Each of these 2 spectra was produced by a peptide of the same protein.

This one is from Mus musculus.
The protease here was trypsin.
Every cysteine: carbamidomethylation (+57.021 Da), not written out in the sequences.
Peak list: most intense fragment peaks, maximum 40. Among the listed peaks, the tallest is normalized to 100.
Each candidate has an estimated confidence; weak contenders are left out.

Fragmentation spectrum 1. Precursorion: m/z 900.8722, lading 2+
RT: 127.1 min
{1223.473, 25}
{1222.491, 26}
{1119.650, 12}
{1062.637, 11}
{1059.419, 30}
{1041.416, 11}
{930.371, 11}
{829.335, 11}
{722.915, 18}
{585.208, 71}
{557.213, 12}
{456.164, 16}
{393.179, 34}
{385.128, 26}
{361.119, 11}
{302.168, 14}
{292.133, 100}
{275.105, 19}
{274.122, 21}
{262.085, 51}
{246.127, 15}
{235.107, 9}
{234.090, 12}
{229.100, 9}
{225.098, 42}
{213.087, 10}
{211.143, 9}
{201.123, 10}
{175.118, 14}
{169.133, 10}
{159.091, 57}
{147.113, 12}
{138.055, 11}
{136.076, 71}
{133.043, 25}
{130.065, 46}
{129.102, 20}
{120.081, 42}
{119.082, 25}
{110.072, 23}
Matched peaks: 292.133 = y2, 393.179 = y3, 225.098 = b2, 385.128 = b3, 456.164 = b4, 585.208 = b5, 829.335 = b7, 930.371 = b8, 1059.419 = b9, 1222.491 = b10, 274.122 = y2-H2O, 1041.416 = b9-H2O, 557.213 = a5, 234.090 = internal TC-CO, 262.085 = internal TC, 361.119 = internal CAE, 110.072 = imm. H, 120.081 = imm. F, 133.043 = imm. C(cam), 136.076 = imm. Y, 159.091 = imm. W
Peptide call: SHCAEPFTEYWTCL (prob. 0.99)

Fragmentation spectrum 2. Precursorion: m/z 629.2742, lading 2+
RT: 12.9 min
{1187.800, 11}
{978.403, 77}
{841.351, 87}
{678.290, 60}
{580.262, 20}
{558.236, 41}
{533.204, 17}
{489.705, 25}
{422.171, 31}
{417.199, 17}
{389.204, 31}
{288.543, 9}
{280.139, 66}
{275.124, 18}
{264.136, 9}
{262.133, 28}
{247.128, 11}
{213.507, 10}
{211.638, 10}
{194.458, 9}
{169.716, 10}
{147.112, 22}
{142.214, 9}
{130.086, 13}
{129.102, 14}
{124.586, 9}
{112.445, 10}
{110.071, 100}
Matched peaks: 147.112 = y1, 422.171 = y3, 678.290 = y6, 841.351 = y7, 978.403 = y8, 489.705 = y8^2, 558.236 = y9^2, 280.139 = b3, 417.199 = b4, 580.262 = b5, 129.102 = y1-H2O, 130.086 = y1-NH3, 533.204 = y4-NH3, 262.133 = b3-H2O, 389.204 = a4, 247.128 = internal HH-CO, 275.124 = internal HH, 110.071 = imm. H
Peptide call: AAHHYGAQCDK (prob. 0.99)

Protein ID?
NADH dehydrogenase [ubiquinone] 1 alpha subcomplex subunit 8 (Ndufa8, Q9DCJ5).

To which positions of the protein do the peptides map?
AAHHYGAQCDK (28-38), SHCAEPFTEYWTCL (76-89).

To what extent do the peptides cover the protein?
covered=25; length=172 residues; coverage=15%